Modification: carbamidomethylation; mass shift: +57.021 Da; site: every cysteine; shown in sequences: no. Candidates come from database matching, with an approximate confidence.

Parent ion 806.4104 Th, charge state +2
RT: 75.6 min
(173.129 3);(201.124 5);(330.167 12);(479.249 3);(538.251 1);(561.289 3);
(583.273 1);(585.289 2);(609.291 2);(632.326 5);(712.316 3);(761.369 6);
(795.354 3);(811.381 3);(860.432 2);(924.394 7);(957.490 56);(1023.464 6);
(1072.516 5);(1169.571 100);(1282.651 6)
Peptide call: TVEIPDPVEAGEEVK
P(correct): 99%
Elemental formula: C70H114N16O27
Calculated monoisotopic mass: 1610.8039 Da
Precursor mass error: +1.4 ppm
Intensity explained: 91%
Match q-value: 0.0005
From protein: Protein-glutamine gamma-glutamyltransferase 2 (TGM2, P21980)
Location: 635-649
Precursor neutral mass: 1610.806 Da
Residues whose order the peaks leave open: T1-V2, G11-K15
Identified fragments:
  173.13 a2
  201.12 b2
  330.17 b3
  479.25 y9 2+
  538.25 internal PDPVE
  561.29 y5
  583.27 internal PVEAGE
  585.29 y11 2+
  609.29 internal PDPVEA
  632.33 y6
  761.37 y7
  860.43 y8
  957.49 y9
  1072.52 y10
  1169.57 y11
  1282.65 y12

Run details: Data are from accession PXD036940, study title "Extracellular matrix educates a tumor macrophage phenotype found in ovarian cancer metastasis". The origin of the sample is Homo sapiens. Sample conditions: clinical group: ovarian cancer metastasis; extract: ECM enrichment, urea solubilization, trypsin digest. Protein digestion was performed with trypsin. Instrument | Q Exactive.